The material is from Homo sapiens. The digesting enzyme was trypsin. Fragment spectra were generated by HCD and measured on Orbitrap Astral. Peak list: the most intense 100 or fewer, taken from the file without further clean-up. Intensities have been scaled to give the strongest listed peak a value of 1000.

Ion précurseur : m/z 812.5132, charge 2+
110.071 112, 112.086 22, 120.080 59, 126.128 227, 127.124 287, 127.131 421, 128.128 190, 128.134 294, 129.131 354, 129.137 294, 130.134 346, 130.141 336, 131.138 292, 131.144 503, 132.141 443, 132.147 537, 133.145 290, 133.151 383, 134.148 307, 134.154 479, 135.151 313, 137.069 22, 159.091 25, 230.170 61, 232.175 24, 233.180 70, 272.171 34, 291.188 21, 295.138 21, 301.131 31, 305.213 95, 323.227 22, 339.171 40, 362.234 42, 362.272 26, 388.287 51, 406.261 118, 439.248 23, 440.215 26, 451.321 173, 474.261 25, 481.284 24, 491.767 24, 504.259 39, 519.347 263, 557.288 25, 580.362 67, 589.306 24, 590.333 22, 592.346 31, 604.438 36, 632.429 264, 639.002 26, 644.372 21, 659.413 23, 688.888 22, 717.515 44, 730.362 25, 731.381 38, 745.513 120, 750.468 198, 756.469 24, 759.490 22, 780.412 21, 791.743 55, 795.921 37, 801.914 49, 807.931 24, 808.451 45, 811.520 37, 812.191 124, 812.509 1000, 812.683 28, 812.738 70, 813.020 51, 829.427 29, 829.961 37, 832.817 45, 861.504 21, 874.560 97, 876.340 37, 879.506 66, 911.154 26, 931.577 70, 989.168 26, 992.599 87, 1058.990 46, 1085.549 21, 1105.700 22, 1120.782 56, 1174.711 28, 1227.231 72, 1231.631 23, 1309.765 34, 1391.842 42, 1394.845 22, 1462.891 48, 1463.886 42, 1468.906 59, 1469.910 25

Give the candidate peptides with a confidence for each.
[+304.2071]-TLILEGLEK[+304.2071] (confident)

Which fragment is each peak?
451.321 y1; 580.362 y2; 750.468 y4; 879.506 y5; 992.599 y6; 406.261 b1; 519.347 b2; 632.429 b3; 745.513 b4; 874.560 b5; 931.577 b6; 861.504 y5-H2O; 604.438 a3; 717.515 a4; 812.509 parent++; 305.213 whole tag; 126.128 tag reporter; 127.124 tag reporter; 127.131 tag reporter; 128.128 tag reporter; 128.134 tag reporter; 129.131 tag reporter; 129.137 tag reporter; 130.134 tag reporter; 130.141 tag reporter; 131.138 tag reporter; 131.144 tag reporter; 132.141 tag reporter; 132.147 tag reporter; 133.145 tag reporter; 133.151 tag reporter; 134.148 tag reporter; 134.154 tag reporter; 135.151 tag reporter

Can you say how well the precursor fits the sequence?
The error is +0.9 ppm, given a calculated m/z of 812.5125.

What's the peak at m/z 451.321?
You are looking at y1 at m/z 451.321, which corresponds to the last residue (K), charge 1+.